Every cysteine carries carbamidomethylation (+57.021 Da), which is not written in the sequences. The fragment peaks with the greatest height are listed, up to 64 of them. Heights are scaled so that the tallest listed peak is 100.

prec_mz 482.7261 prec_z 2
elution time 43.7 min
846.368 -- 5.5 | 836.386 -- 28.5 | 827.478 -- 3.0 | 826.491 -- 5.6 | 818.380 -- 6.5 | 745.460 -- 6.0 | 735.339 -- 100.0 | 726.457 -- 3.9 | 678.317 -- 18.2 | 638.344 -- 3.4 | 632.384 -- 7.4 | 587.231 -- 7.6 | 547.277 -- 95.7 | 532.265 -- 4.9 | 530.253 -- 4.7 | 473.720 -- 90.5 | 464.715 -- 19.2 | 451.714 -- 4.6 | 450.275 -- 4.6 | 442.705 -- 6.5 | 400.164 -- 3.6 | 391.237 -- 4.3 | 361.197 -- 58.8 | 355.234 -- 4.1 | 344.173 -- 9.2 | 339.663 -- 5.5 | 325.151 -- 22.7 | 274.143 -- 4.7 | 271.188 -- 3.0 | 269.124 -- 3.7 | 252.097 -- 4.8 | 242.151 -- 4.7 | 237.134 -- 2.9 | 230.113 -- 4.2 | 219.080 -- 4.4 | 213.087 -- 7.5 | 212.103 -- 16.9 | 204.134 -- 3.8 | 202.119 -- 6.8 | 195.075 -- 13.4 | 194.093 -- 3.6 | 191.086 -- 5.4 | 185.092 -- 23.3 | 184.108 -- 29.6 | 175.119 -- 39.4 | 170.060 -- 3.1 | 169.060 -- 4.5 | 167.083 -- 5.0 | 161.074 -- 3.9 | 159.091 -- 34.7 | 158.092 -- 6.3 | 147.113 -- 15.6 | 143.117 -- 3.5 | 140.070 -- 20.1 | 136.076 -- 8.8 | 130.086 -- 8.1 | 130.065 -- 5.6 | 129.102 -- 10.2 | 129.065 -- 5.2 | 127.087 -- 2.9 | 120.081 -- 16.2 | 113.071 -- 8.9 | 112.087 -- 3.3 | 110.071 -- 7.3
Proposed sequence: QTGMWWR [99%]
Modified residues: none; Share of listed intensity explained: 62%; Bond coverage: 6 of 6; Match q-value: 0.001; Measured neutral mass: 963.438 Da; Order taken from the database: none
Peak identities:
846.368 -- 5.5 [?] | 836.386 -- 28.5 [y6] | 827.478 -- 3.0 [?] | 826.491 -- 5.6 [?] | 818.380 -- 6.5 [y6-18] | 745.460 -- 6.0 [?] | 735.339 -- 100.0 [y5] | 726.457 -- 3.9 [?] | 678.317 -- 18.2 [y4] | 638.344 -- 3.4 [?] | 632.384 -- 7.4 [?] | 587.231 -- 7.6 [b5-17] | 547.277 -- 95.7 [y3] | 532.265 -- 4.9 [?] | 530.253 -- 4.7 [y3-17] | 473.720 -- 90.5 [precursor-18(2+)] | 464.715 -- 19.2 [?] | 451.714 -- 4.6 [?] | 450.275 -- 4.6 [?] | 442.705 -- 6.5 [?] | 400.164 -- 3.6 [b4-18] | 391.237 -- 4.3 [?] | 361.197 -- 58.8 [y2] | 355.234 -- 4.1 [?] | 344.173 -- 9.2 [y2-17] | 339.663 -- 5.5 [y4(2+)] | 325.151 -- 22.7 [?] | 274.143 -- 4.7 [?] | 271.188 -- 3.0 [?] | 269.124 -- 3.7 [b3-18] | 252.097 -- 4.8 [?] | 242.151 -- 4.7 [?] | 237.134 -- 2.9 [?] | 230.113 -- 4.2 [b2] | 219.080 -- 4.4 [?] | 213.087 -- 7.5 [b2-17] | 212.103 -- 16.9 [b2-18] | 204.134 -- 3.8 [?] | 202.119 -- 6.8 [a2] | 195.075 -- 13.4 [?] | 194.093 -- 3.6 [?] | 191.086 -- 5.4 [?] | 185.092 -- 23.3 [?] | 184.108 -- 29.6 [?] | 175.119 -- 39.4 [y1] | 170.060 -- 3.1 [?] | 169.060 -- 4.5 [?] | 167.083 -- 5.0 [?] | 161.074 -- 3.9 [?] | 159.091 -- 34.7 [imm. W] | 158.092 -- 6.3 [y1-17] | 147.113 -- 15.6 [?] | 143.117 -- 3.5 [?] | 140.070 -- 20.1 [?] | 136.076 -- 8.8 [?] | 130.086 -- 8.1 [?] | 130.065 -- 5.6 [?] | 129.102 -- 10.2 [?] | 129.065 -- 5.2 [?] | 127.087 -- 2.9 [?] | 120.081 -- 16.2 [?] | 113.071 -- 8.9 [?] | 112.087 -- 3.3 [imm. R-17] | 110.071 -- 7.3 [?]

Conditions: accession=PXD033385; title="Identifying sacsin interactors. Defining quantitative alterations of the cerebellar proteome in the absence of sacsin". Species listed for the study: Homo sapiens and Mus musculus. The sample: strain: C57BL/6; material: cerebellum; genotype: wild type; extract: whole tissue lysate (8 M urea); method: Orbitrap Exploris 480. Protein cleavage by trypsin. Method used for fragmentation: HCD.